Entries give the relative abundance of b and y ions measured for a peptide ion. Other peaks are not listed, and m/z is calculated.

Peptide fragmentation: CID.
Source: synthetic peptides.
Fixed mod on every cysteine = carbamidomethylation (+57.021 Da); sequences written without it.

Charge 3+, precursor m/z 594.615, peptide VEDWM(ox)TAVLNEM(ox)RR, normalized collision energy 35
166.114	1	y2^2+
175.119	1	y1
229.118	7	b2
239.631	1	y3^2+
331.220	1	y2
344.145	2	b3
361.174	1	y5^2+
417.716	1	y6^2+
467.250	2	y7^2+
478.255	1	y3
502.769	5	y8^2+
530.225	3	b4
553.293	5	y9^2+
607.298	1	y4
626.810	5	y10^2+
677.260	3	b5
719.850	12	y11^2+
777.364	100	y12^2+
778.308	18	b6
804.363	2	b13^2+
834.425	1	y6
841.885	25	y13^2+
849.345	1	b7
933.493	1	y7
948.413	2	b8
1004.531	1	y8
1061.497	1	b9
1105.578	1	y9
1252.614	1	y10
1304.583	1	b11

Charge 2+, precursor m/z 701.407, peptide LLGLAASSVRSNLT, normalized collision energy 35
227.175	2	b2
233.150	1	y2
284.197	5	b3
347.193	1	y3
397.281	5	b4
432.233	1	y8^2+
434.225	3	y4
467.751	1	y9^2+
468.318	8	b5
484.798	1	b10^2+
539.355	13	b6
559.812	1	y11^2+
585.336	41	b12^2+
588.323	6	y12^2+
590.326	18	y5
626.387	7	b7
641.878	100	b13^2+
644.865	1	y13^2+
689.394	12	y6
713.419	3	b8
776.426	20	y7
812.488	6	b9
863.458	33	y8
934.495	30	y9
968.589	13	b10
1005.532	29	y10
1055.621	3	b11
1118.616	1	y11
1169.664	8	b12
1175.638	9	y12
1282.748	1	b13
1288.722	1	y13

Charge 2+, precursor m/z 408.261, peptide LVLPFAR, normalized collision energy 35
175.119	1	y1
213.160	51	b2
245.642	1	y4^2+
302.184	35	y5^2+
326.244	39	b3
351.719	1	y6^2+
393.224	1	y3
423.297	1	b4
490.277	76	y4
570.365	1	b5
603.361	100	y5
641.402	1	b6
702.430	1	y6